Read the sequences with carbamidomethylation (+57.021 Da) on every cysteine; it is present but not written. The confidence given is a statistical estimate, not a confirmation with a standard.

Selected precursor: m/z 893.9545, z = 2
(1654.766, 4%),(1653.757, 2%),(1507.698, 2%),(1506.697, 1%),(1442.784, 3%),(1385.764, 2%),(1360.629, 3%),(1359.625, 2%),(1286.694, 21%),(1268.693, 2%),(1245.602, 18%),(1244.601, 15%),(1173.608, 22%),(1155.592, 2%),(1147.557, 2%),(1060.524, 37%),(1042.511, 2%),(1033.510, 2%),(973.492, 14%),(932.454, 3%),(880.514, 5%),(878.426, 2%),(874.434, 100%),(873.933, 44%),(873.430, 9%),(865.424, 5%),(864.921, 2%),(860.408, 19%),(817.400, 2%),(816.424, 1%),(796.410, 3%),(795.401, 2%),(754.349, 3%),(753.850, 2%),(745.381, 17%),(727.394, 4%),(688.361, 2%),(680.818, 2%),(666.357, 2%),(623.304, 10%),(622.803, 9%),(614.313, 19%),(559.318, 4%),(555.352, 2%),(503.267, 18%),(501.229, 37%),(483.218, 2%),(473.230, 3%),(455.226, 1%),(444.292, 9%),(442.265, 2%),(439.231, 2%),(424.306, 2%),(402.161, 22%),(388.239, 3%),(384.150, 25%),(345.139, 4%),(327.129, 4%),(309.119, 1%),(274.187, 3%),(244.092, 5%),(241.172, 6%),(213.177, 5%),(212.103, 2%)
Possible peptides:
  [Carbamyl]-EATGVLLSIDGEDGIVR	fairly high
Modified residues: carbamylation on the N-terminus; Calculated mass: 1785.9109 Da; Protein match: Transcription elongation factor SPT5 (SUPT5H, O00267); Location: 1050-1066; Observed mass: 1785.894 Da; Residues the ladder does not order: E1-A2, G14-I15, V16-R17
Peak identities: 244.092: b2; 274.187: y2; 327.129: b3-H2O; 345.139: b3; 384.150: b4-H2O; 402.161: b4; 444.292: y4; 483.218: b5-H2O; 501.229: b5; 559.318: y5; 614.313: b6; 688.361: y6; 727.394: b7; 745.381: y7; 860.408: y8; 973.492: y9; 1042.511: y10-H2O; 1060.524: y10; 1155.592: y11-H2O; 1173.608: y11; 1286.694: y12; 1385.764: y13; 1442.784: y14

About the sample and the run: Organism: Homo sapiens. Protease: trypsin. Fragmentation: HCD.